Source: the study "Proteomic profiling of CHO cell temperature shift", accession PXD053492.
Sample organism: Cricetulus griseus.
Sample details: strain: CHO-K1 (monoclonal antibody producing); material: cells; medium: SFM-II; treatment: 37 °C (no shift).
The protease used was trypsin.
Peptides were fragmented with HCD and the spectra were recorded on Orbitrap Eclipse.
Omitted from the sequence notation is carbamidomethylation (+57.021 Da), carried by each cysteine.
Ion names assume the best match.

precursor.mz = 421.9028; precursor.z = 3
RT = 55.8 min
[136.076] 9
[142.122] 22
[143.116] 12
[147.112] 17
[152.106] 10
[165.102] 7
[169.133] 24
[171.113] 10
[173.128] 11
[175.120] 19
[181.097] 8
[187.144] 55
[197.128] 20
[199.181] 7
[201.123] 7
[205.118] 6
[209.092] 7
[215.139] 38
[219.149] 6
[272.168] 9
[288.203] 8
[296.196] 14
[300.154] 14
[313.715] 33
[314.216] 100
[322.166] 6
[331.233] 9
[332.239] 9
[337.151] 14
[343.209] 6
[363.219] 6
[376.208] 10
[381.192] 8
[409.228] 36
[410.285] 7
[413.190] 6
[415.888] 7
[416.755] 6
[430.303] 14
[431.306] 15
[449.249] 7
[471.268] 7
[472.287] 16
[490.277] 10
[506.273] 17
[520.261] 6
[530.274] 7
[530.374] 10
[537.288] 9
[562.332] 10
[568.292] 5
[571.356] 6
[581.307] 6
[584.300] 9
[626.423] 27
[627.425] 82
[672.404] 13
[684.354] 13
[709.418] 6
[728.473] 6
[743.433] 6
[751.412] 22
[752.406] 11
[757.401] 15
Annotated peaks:
| m/z | ion |
|---|---|
| 175.120 | y1 +R |
| 409.228 | y3 +PH |
| 205.118 | y3(2+) |
| 537.288 | y4 +Q |
| 684.354 | y5 +F |
| 520.261 | y4-NH3 |
| 209.092 | b2-NH3 |
| 337.151 | b3-NH3 |
| 449.249 | b4-H2O |
| 562.332 | b5-H2O |
Assignment: QPQLIFQPHR
Assignment confidence: 80%